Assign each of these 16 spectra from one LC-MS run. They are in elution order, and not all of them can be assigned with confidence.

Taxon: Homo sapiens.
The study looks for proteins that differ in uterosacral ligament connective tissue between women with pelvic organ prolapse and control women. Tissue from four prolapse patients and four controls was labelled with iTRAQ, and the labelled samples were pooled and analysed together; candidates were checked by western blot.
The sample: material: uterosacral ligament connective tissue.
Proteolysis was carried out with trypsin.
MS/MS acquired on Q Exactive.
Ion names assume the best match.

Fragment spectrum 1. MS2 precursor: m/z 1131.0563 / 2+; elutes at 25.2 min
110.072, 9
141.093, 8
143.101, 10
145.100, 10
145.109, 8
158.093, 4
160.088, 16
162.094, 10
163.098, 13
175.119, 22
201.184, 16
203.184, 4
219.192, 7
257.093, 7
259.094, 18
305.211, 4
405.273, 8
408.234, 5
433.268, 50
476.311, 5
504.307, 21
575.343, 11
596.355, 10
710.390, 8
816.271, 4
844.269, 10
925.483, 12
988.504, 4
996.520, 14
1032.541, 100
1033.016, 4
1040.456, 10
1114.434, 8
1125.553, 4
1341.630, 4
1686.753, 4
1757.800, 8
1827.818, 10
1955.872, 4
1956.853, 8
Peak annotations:
175.119 y1 +R
596.355 y6
710.390 y8 +GG
925.483 y11 +GGT
996.520 y12 +A
1125.553 y13 +E
1341.630 y15 +SE
1827.818 y20
433.268 b1 +[iTRAQ8plex]-Q
504.307 b2 +A
575.343 b3 +A
158.093 y1-NH3
988.504 b7-H2O
405.273 a1
476.311 a2
305.211 tag ion
Rank 1: [iTRAQ8plex]-QAASQESEEAGGTGGPPAGVR with an M+1 precursor
Estimated probability: 0.98
Alternative assignments: none close
Residues the ladder does not order: S4-E6, S7-E8, G11-T13, P16-V20

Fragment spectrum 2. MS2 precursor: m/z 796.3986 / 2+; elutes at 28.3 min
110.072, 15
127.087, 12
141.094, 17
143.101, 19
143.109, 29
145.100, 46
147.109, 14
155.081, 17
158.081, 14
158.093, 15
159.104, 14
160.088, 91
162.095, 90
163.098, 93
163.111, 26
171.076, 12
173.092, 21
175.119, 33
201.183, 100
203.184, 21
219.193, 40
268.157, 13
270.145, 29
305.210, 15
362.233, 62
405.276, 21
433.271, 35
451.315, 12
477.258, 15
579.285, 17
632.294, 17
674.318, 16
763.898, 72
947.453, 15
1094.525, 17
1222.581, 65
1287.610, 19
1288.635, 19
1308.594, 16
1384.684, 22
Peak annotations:
175.119 y1 +R
362.233 b1 +[iTRAQ8plex]-G
433.271 b2 +A
1288.635 b11
158.093 y1-NH3
674.318 y8-CH4SO
947.453 y11-CH4SO
1094.525 y12-CH4SO
405.276 a2
763.898 prec-CH4SO++
305.210 tag ion
Rank 1: [iTRAQ8plex]-GAFSSVSM[Oxidation]SGGAGR with an M+1 precursor
Estimated probability: 0.65
Alternative assignments: none close

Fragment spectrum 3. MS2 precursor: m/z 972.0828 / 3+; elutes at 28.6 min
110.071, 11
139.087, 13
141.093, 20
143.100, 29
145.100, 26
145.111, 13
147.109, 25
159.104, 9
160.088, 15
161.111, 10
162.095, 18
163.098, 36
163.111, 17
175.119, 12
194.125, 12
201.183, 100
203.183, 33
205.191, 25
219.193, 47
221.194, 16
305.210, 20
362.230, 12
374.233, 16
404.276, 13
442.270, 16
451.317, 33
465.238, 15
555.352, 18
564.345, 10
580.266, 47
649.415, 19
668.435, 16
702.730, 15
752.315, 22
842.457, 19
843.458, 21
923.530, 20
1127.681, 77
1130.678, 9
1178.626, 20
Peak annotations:
451.317 y1 +K[iTRAQ8plex]
649.415 y3 +PT
465.238 b1 +[iTRAQ8plex]-C[Carbamidomethyl]
580.266 b2 +D
752.315 b4 +GD
305.210 tag ion
Rank 1: [iTRAQ8plex]-C[Carbamidomethyl]DGDFDC[Carbamidomethyl]EDRTDEANC[Carbamidomethyl]PTK[iTRAQ8plex] with an M+1 precursor
Estimated probability: 0.40
Alternative assignments: [iTRAQ8plex]-C[Carbamidomethyl]DGDFDC[Carbamidomethyl]EDRTDEAN[Deamidated]C[Carbamidomethyl]PTK[iTRAQ8plex] (prob. 0.25)
Deamidation and a 13C precursor both add about 1 Da.

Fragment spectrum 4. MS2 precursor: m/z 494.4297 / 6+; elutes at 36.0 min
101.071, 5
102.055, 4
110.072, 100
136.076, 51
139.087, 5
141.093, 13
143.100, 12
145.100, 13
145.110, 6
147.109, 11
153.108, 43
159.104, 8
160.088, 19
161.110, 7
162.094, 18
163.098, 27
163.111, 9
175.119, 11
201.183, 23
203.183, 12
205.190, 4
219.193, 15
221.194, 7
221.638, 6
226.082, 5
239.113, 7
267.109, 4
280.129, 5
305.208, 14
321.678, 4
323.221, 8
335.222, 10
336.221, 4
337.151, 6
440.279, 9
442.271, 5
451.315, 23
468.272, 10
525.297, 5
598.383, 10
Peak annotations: none
Rank 1: no reliable match

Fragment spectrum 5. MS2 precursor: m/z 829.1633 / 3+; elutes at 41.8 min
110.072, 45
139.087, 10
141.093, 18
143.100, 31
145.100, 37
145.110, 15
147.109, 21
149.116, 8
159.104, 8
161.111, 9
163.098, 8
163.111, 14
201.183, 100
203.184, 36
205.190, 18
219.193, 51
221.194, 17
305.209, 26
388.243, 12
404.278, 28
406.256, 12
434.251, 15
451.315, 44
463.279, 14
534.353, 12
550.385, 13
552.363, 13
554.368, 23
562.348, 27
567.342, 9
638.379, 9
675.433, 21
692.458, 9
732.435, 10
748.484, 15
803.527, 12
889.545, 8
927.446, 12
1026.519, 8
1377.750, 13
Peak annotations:
451.315 y1 +K[iTRAQ8plex]
550.385 y2 +V
1377.750 y10
406.256 b1 +[iTRAQ8plex]-T
463.279 b2 +G
562.348 b3 +V
675.433 b4 +L
554.368 b5++ +K[iTRAQ8plex]
732.435 b9++
534.353 a3
305.209 tag ion
Rank 1: [iTRAQ8plex]-TGVLK[iTRAQ8plex]PGSDTLQEVK[iTRAQ8plex] with an M+1 precursor
Estimated probability: 0.99
Alternative assignments: none close
Residues the ladder does not order: P6-D9, T10-E13

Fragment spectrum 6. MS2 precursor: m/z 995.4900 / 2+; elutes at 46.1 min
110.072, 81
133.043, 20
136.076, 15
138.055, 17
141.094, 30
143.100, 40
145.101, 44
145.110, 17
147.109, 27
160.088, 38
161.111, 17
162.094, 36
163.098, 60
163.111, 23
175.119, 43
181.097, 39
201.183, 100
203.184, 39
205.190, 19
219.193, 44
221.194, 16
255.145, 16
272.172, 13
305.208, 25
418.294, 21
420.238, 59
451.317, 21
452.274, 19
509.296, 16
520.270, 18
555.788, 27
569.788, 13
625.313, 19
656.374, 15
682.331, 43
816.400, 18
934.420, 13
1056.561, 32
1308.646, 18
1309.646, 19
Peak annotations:
175.119 y1 +R
272.172 y2 +P
1056.561 y9
1308.646 y11 +HN[Deamidated]
420.238 b1 +[iTRAQ8plex]-D
682.331 b3 +FD
934.420 b5 +HN[Deamidated]
255.145 y2-NH3
520.270 y9-NH3++
110.072 imm. H
133.043 imm. C(cam)
1309.646 y11 isotope
Rank 1: [iTRAQ8plex]-DFDHN[Deamidated]LQLC[Carbamidomethyl]VGNPR
Estimated probability: 0.75
Alternative assignments: none close

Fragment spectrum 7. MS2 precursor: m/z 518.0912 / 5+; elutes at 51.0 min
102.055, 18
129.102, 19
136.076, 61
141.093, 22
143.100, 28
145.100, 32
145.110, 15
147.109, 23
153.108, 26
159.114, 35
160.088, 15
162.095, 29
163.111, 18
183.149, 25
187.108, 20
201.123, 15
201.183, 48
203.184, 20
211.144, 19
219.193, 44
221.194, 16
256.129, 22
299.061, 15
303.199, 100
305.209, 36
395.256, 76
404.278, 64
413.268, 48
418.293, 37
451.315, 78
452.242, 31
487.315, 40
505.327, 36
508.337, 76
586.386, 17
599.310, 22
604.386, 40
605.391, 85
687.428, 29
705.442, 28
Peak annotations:
451.315 y1 +K[iTRAQ8plex]
508.337 y2 +G
605.391 y3 +P
303.199 y3++
404.278 b1 +[iTRAQ8plex]-V
505.327 b2 +T
705.442 b4 +VT
487.315 b2-H2O
586.386 b3-H2O
687.428 b4-H2O
183.149 internal PI-CO
187.108 internal VS
201.123 internal TV
211.144 internal PI
256.129 internal SAP
102.055 imm. E
136.076 imm. Y
305.209 tag ion
Rank 1: [iTRAQ8plex]-VTVTPIYTDGEGVSVSAPGK[iTRAQ8plex] with an M+1 precursor
Estimated probability: 0.90
Alternative assignments: none close
Residues the ladder does not order: V3-T4, P5-A17

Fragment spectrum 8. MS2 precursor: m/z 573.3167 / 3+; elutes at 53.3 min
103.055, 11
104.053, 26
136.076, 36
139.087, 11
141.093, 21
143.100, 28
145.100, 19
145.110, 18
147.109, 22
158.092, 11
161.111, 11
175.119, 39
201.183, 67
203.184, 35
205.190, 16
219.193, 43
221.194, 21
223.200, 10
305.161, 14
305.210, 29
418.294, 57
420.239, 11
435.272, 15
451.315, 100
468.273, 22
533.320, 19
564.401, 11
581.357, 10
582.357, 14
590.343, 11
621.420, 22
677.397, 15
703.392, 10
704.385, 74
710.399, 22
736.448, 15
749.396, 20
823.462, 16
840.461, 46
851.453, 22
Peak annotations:
451.315 y1 +K[iTRAQ8plex]
564.401 y2 +L
621.420 y3 +G
736.448 y4 +D
418.294 b1 +[iTRAQ8plex]-I
590.343 b3 +GN[Deamidated]
704.385 b4 +N
851.453 b5 +F
823.462 a5
104.053 imm. M
305.210 tag ion
Rank 1: [iTRAQ8plex]-IGN[Deamidated]NFMDGLK[iTRAQ8plex]
Estimated probability: 0.90
Alternative assignments: [iTRAQ8plex]-IGNN[Deamidated]FMDGLK[iTRAQ8plex] (prob. 0.05)
The fragments leave the site open.
Precursor error: -2.8 ppm
Residues the ladder does not order: G2-N3

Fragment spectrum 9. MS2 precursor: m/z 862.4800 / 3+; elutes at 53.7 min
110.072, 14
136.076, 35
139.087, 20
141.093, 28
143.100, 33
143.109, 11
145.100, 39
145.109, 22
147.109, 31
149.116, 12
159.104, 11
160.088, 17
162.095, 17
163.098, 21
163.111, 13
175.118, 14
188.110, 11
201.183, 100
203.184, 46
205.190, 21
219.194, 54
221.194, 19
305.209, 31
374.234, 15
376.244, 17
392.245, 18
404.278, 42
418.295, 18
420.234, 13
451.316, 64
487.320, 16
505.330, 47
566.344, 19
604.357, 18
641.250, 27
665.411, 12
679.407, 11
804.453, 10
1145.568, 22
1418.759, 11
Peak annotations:
451.316 y1 +K[iTRAQ8plex]
566.344 y2 +D
665.411 y3 +V
392.245 b1 +[iTRAQ8plex]-S
505.330 b2 +L
1145.568 b8
487.320 b2-H2O
641.250 internal PGQNED
136.076 imm. Y
305.209 tag ion
Rank 1: [iTRAQ8plex]-SLPGQNEDLVLTGYQVDK[iTRAQ8plex] with an M+1 precursor
Estimated probability: 0.80
Alternative assignments: none close

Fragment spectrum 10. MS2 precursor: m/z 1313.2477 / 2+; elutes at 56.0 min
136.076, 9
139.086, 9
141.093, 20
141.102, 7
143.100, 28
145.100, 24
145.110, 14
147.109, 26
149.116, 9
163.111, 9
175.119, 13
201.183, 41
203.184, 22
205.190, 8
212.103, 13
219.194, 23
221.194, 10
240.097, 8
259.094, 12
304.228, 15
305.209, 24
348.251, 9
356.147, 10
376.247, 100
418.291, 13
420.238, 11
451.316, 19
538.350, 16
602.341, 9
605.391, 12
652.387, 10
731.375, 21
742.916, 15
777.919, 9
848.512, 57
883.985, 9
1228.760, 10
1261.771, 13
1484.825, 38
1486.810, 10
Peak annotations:
451.316 y1 +K[iTRAQ8plex]
538.350 y2 +S
652.387 y3 +N
848.512 y5 +PV
1228.760 y9
376.247 b1 +[iTRAQ8plex]-A
602.341 b3 +PE
731.375 b4 +E
348.251 a1
305.209 tag ion
Rank 1: [iTRAQ8plex]-APEEPNIQVNPLGIPVNSK[iTRAQ8plex] with an M+1 precursor
Estimated probability: 0.85
Alternative assignments: none close
Residues the ladder does not order: P2-E3, P5-N10, P11-I14, P15-V16

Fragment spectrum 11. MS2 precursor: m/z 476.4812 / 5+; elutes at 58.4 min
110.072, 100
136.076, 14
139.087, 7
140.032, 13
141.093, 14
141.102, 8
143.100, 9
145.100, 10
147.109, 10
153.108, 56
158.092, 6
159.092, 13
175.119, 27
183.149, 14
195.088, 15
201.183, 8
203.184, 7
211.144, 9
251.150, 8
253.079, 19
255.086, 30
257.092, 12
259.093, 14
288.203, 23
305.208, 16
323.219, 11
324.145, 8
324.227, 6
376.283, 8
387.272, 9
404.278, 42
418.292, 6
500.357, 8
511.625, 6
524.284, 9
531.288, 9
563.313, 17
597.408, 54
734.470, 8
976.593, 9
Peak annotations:
175.119 y1 +R
387.272 y3 +LV
500.357 y4 +L
597.408 y5 +P
734.470 y6 +H
976.593 y8 +EL
404.278 b1 +[iTRAQ8plex]-V
158.092 y1-NH3
376.283 a1
183.149 internal PI-CO
195.088 internal HG
211.144 internal PI
251.150 internal IH
324.227 internal PLL
110.072 imm. H
Rank 1: [iTRAQ8plex]-VINDPIHGHIELHPLLVR with an M+2 precursor
Estimated probability: 0.85
Alternative assignments: [iTRAQ8plex]-VIN[Deamidated]DPIHGHIELHPLLVR with an M+1 precursor (prob. 0.05)
Deamidation and a 13C precursor both add about 1 Da.
Residues the ladder does not order: I2-I10, E11-L12, L16-V17

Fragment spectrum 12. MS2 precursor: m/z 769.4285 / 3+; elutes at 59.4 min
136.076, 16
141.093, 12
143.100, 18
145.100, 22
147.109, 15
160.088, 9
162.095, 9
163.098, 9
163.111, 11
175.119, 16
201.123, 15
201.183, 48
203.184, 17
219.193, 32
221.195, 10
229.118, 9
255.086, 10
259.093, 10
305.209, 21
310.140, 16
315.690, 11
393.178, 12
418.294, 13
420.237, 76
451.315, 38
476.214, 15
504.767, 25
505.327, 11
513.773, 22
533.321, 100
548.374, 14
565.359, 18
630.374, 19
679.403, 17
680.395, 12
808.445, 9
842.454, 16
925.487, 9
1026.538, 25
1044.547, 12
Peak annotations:
451.315 y1 +K[iTRAQ8plex]
565.359 y2 +N
679.403 y3 +N
808.445 y4 +Q[Deamidated]
420.237 b1 +[iTRAQ8plex]-D
533.321 b2 +L
630.374 b3 +P
842.454 b5 +PD
1044.547 b7 +TT
925.487 b6-H2O
1026.538 b7-H2O
505.327 a2
201.123 internal LD-CO
229.118 internal LD
310.140 internal PPD
305.209 tag ion
Rank 1: [iTRAQ8plex]-DLPPDTTLLDLQ[Deamidated]NNK[iTRAQ8plex]
Estimated probability: 0.75
Alternative assignments: [iTRAQ8plex]-DLPPDTTLLDLQN[Deamidated]NK[iTRAQ8plex] (prob. 0.15); [iTRAQ8plex]-DLPPDTTLLDLQNNK[iTRAQ8plex] with an M+1 precursor (prob. 0.10)

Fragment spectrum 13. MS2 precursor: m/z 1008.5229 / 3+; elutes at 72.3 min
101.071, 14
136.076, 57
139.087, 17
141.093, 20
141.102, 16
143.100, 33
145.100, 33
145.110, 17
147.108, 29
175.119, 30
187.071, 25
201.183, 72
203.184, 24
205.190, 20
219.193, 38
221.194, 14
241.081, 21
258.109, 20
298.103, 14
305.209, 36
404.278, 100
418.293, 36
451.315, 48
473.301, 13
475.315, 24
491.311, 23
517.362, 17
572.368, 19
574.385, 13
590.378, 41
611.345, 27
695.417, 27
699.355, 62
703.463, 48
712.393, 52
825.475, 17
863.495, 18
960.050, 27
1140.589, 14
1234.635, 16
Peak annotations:
451.315 y1 +K[iTRAQ8plex]
611.345 y2 +C[Carbamidomethyl]
712.393 y3 +T
825.475 y4 +I
1140.589 y7 +GEE
699.355 y9++ +QE
404.278 b1 +[iTRAQ8plex]-V
491.311 b2 +S
590.378 b3 +V
703.463 b4 +L
863.495 b5 +C[Carbamidomethyl]
1234.635 b8 +QEN
473.301 b2-H2O
572.368 b3-H2O
187.071 internal EG
258.109 internal QE
101.071 imm. Q
136.076 imm. Y
305.209 tag ion
Rank 1: [iTRAQ8plex]-VSVLC[Carbamidomethyl]QENYLIQEGEEITC[Carbamidomethyl]K[iTRAQ8plex] with an M+3 precursor
Estimated probability: 0.85
Alternative assignments: [iTRAQ8plex]-VSVLC[Carbamidomethyl]QENYLIQ[Deamidated]EGEEITC[Carbamidomethyl]K[iTRAQ8plex] with an M+2 precursor (prob. 0.15)
Deamidation and a 13C precursor both add about 1 Da.
Residues the ladder does not order: Q6-N8, Y9-I11, Q12-E13, G14-E16

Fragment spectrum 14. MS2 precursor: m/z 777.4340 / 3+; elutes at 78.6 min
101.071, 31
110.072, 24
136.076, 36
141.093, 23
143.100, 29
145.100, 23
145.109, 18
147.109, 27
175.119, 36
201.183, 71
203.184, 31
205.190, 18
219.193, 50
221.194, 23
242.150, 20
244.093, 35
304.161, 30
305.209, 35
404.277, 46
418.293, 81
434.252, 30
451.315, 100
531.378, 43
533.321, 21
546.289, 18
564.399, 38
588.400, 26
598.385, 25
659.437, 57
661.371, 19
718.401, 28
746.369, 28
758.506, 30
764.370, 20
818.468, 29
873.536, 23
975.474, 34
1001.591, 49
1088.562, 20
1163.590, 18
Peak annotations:
175.119 y1 +R
304.161 y2 +E
546.289 y4 +LE
746.369 y6 +AQ[Deamidated]
975.474 y8 +TQ
1088.562 y9 +L
418.293 b1 +[iTRAQ8plex]-I
531.378 b2 +I
588.400 b3 +G
659.437 b4 +A
758.506 b5 +V
873.536 b6 +D
1001.591 b7 +Q
242.150 internal IGA
101.071 imm. Q
Rank 1: [iTRAQ8plex]-IIGAVDQIQLTQAQ[Deamidated]LEER
Estimated probability: 0.95
Alternative assignments: none close
Precursor error: +0.2 ppm
Residues the ladder does not order: I8-Q9, T11-Q12, A13-Q14, L15-E16

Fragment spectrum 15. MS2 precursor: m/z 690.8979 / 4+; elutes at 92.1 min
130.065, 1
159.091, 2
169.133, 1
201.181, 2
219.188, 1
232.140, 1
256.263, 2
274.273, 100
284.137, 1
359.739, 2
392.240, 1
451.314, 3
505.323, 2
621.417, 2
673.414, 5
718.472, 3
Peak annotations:
451.314 y1 +K[iTRAQ8plex]
621.417 y3 +GL
718.472 y4 +P
359.739 y4++
392.240 b1 +[iTRAQ8plex]-S
505.323 b2 +L
673.414 b4 +PA
159.091 imm. W
Rank 1: [iTRAQ8plex]-SLPAPWLSMAPVSWITPGLK[iTRAQ8plex] with an M+1 precursor
Estimated probability: 0.90
Alternative assignments: none close
Residues the ladder does not order: P3-A4, P5-T16, G18-L19

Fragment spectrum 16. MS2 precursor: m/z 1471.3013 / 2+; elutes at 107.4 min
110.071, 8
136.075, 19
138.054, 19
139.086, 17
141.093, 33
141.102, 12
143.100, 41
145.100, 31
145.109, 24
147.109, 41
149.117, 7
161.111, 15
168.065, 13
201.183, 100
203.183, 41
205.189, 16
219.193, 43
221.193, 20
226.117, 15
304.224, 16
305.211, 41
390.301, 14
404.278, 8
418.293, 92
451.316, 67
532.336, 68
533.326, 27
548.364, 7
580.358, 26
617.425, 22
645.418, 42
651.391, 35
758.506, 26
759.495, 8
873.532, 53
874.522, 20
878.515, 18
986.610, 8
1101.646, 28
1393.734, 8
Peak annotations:
451.316 y1 +K[iTRAQ8plex]
580.358 y2 +E
651.391 y3 +A
878.515 y5 +NI
418.293 b1 +[iTRAQ8plex]-L
532.336 b2 +N
645.418 b3 +L
758.506 b4 +L
873.532 b5 +D
986.610 b6 +L
1101.646 b7 +D
1393.734 b9 +YE
390.301 a1
617.425 a3
136.075 imm. Y
305.211 tag ion
Rank 1: [iTRAQ8plex]-LNLLDLDYELAEQLDNIAEK[iTRAQ8plex] with an M+1 precursor
Estimated probability: 0.98
Alternative assignments: none close
Residues the ladder does not order: Y8-E9, L10-D15, N16-I17